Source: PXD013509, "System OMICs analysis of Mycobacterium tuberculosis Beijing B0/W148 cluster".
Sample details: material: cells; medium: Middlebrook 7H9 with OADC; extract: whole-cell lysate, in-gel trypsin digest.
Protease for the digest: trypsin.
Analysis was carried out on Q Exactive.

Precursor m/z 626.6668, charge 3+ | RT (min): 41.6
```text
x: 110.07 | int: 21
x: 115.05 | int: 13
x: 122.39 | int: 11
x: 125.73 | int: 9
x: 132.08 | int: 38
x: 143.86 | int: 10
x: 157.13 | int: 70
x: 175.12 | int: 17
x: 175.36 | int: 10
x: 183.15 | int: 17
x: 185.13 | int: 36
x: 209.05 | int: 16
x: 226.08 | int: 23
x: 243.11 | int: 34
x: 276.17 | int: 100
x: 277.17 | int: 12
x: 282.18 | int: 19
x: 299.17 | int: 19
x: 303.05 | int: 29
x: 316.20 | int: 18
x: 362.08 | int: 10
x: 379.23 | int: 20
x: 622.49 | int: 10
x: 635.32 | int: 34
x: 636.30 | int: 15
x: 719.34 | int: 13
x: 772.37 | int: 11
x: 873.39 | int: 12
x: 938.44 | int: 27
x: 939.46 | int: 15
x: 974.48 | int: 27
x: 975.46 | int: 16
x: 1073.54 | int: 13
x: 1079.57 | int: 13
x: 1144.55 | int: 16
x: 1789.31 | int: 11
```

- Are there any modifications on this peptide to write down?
  No, nothing to report.

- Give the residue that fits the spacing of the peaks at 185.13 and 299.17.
  A difference of 114.04 is observed; it matches asparagine (N), residue mass 114.04.

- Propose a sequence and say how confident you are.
  AINQPPLAVTTHPFDTR (99%)

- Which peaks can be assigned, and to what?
  175.12: y1, 276.17: y2, 635.32: y5, 772.37: y6, 974.48: y8, 1073.54: y9, 185.13: b2, 299.17: b3, 157.13: a2, 243.11: internal NQ, 282.18: internal PLA, 110.07: imm. H

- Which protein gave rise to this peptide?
  Cytochrome c oxidase subunit 2 (ctaC, P9WP69), residues 337 to 353.